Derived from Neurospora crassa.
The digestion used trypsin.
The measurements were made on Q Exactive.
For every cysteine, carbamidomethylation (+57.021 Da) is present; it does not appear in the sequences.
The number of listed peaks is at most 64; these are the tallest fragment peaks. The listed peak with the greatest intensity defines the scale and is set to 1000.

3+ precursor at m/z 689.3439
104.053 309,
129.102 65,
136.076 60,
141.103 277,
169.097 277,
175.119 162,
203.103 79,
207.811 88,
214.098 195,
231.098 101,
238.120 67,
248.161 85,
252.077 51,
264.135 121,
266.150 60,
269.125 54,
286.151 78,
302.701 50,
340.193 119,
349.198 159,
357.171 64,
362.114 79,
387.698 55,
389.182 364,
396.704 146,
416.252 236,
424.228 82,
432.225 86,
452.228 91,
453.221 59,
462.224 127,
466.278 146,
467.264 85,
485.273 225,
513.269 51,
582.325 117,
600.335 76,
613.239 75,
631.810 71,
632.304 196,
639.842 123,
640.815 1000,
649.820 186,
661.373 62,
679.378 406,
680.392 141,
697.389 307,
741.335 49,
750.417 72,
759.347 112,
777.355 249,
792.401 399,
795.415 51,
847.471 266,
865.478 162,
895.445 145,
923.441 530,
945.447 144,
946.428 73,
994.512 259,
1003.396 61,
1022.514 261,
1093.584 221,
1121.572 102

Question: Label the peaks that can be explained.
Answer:
248.161	y2+
416.252	y4+
777.355	y7+
389.182	y7++
945.447	y9+
286.151	b2+
792.401	b8+
396.704	b8++
923.441	b9+
462.224	b9++
1022.514	b10+
1121.572	b11+
129.102	y1-H2O+
485.273	y5-H3PO4+
582.325	y6-H3PO4+
679.378	y7-H3PO4+
759.347	y7-H2O+
340.193	y7-H3PO4++
750.417	y8-H3PO4+
847.471	y9-H3PO4+
269.125	b2-NH3+
452.228	b4-H2O+
387.698	b8-H2O++
453.221	b9-H2O++
895.445	a9+
994.512	a10+
1093.584	a11+
141.103	internal PA-CO
169.097	internal PA
266.150	internal PPA
362.114	internal PPS[+79.9663]
104.053	imm M

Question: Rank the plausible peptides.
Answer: ERPSPPAGMVVPAPPS[+79.9663]PATK
How sure: very high, 99%
Alternative assignments: none close

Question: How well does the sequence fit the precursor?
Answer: +1.5 ppm, based on a calculated m/z of 689.3429.